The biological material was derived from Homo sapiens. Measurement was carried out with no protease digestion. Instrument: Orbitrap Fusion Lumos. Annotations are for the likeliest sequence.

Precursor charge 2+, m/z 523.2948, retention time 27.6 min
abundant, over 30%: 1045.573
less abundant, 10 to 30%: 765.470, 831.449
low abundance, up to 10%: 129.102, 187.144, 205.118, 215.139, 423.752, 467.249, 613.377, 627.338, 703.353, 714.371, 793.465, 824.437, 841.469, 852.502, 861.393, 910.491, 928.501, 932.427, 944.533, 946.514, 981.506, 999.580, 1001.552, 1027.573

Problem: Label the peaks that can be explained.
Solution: {"187.144": "a2", "205.118": "y2", "215.139": "b2", "613.377": "b5", "703.353": "y6", "824.437": "b7-17", "831.449": "y7", "841.469": "b7", "910.491": "b8-18", "928.501": "b8", "944.533": "y8", "1045.573": "precursor"}

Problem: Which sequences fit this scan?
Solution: TLKRNPMSV (confident)

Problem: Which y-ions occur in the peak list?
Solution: y2, y6, y7 and y8.

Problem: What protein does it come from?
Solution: Zinc finger protein 440 (ZNF440, Q8IYI8), residues 537 to 545.